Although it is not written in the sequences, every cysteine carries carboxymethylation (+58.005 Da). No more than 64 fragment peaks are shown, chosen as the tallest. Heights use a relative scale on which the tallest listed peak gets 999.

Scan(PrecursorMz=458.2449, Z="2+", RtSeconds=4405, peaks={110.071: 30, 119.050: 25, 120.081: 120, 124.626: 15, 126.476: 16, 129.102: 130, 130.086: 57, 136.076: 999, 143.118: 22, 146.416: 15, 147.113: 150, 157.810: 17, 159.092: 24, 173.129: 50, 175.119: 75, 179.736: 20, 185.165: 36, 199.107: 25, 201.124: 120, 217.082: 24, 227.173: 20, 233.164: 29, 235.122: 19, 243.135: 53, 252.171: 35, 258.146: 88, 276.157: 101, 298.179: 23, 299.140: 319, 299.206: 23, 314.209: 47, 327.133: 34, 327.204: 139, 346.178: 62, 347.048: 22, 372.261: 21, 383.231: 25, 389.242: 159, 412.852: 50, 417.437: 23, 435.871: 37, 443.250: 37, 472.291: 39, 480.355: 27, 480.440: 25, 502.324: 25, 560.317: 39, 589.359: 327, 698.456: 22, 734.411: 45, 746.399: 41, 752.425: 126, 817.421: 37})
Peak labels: y(1)-H2O at 129.102, y(1)-NH3 at 130.086, Y immonium at 136.076, y(1) at 147.113, internal SI-CO at 173.129, internal SI at 201.124, internal LE at 243.135, y(2)-H2O at 258.146, y(2) at 276.157, a(2) at 299.140, internal SIL at 314.209, b(2) at 327.133, y(3) at 389.242, internal SILE at 443.250, y(4) at 502.324, y(5) at 589.359, y(6)-H2O at 734.411, y(6) at 752.425
Interpretation: YYSILEK
Probability: 98%
Molecular formula: C44H66N8O13
Intensity explained: 70%
Backbone bonds with an ion: 6 of 6
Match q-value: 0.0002
Observed mass: 914.475 Da

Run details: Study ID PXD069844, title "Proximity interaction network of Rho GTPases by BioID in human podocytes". Derived from Homo sapiens. Experimental condition: material: immortalized podocytes, streptavidin pulldown; treatment: BioID bait Rac1; genotype: nucleotide-free mutant. Digestion protease: trypsin. Instrument for these spectra: Orbitrap Fusion.